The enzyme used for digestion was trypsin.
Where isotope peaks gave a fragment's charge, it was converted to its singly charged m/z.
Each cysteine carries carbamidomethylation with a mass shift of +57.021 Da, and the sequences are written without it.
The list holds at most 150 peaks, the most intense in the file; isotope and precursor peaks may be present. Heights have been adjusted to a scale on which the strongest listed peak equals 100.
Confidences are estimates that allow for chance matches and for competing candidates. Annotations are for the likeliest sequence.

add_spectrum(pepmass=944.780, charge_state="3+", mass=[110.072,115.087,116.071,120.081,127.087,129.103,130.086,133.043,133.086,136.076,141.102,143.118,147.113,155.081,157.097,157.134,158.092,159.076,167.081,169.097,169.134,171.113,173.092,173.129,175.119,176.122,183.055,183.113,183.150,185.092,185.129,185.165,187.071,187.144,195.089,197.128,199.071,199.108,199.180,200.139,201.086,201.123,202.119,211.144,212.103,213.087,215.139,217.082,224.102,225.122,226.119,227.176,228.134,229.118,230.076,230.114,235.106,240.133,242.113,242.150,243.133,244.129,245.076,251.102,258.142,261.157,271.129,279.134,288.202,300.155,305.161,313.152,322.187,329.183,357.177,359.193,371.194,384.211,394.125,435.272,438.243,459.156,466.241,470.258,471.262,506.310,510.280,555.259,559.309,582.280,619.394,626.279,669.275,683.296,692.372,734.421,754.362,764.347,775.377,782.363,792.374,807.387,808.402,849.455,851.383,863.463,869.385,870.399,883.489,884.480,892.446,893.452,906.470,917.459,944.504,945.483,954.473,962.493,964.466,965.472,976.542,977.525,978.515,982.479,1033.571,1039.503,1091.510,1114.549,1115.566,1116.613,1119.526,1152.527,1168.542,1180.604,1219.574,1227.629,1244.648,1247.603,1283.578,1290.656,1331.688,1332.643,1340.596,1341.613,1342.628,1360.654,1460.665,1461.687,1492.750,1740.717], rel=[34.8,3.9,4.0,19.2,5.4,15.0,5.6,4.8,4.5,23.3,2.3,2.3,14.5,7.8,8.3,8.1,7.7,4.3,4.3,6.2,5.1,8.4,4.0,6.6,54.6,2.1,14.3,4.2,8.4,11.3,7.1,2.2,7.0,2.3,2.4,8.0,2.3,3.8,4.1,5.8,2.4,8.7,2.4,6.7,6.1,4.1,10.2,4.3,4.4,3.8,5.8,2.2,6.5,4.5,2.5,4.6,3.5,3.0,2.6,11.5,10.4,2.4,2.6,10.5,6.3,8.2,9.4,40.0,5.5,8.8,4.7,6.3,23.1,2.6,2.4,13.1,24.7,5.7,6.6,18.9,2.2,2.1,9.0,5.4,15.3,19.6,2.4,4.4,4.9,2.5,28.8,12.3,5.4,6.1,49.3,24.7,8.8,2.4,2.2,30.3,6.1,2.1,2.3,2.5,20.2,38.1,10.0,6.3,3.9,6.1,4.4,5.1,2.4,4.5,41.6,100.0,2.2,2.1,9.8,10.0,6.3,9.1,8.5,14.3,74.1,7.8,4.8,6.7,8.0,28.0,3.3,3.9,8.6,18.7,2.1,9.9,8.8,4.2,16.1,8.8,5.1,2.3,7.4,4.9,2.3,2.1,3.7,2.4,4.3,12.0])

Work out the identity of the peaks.
110.07 = immonium H; 120.08 = immonium F; 127.09 = GP-CO internal; 129.10 = GV-CO internal; 133.04 = immonium C(cam); 143.12 = IG-CO internal; 155.08 = GP internal; 157.10 = GV internal; 157.13 = a2; 158.09 = y1-NH3; 159.08 = GE-CO internal; 167.08 = PS-H2O internal; 171.11 = IG internal; 173.13 = SI-CO internal; 175.12 = y1; 176.12 = y1 M+1; 183.11 = SI-H2O internal; 185.09 = PS internal; 185.13 = b2; 187.07 = GE internal; 201.12 = SI internal; 215.14 = LE-CO internal; 217.08 = ED-CO internal; 224.10 = GPS-H2O internal; 225.12 = LE-H2O internal; 226.12 = GVS-H2O internal; 229.12 = DL internal; 242.11 = GPS internal; 242.15 = b3; 243.13 = LE internal; 244.13 = GVS internal; 245.08 = ED internal; 300.16 = IGE internal; 305.16 = y2-NH3; 313.15 = PSQ internal; 322.19 = y2; 329.18 = b4; 435.27 = y3; 466.24 = b5; 506.31 = y4; 619.39 = y5; 626.28 = b6; 683.30 = b7; 734.42 = y6; 764.35 = b8-H2O; 782.36 = b8; 851.38 = b9-H2O; 863.46 = y7; 964.47 = b10-H2O; 965.47 = b10-H2O M+1; 976.54 = y8; 982.48 = b10; 1033.57 = y9; 1039.50 = b11; 1116.61 = y10-CH4SO; 1168.54 = b12; 1180.60 = y10; 1283.58 = b13; 1290.66 = y11-H2O; 1340.60 = b14; 1492.75 = y13

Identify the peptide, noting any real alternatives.
LAGSHCGVSIGEDGPSQM(+15.99)GLEDLALFR [99%]

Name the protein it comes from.
transketolase (LOC118277790, A0A9R0EQN3, Spodoptera frugiperda), residues 412 to 438 (other genes whose proteins hold it: 2).

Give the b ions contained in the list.
b2, b3, b4, b5, b6, b7, b8, b10, b11, b12, b13 and b14.

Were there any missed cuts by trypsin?
It has none.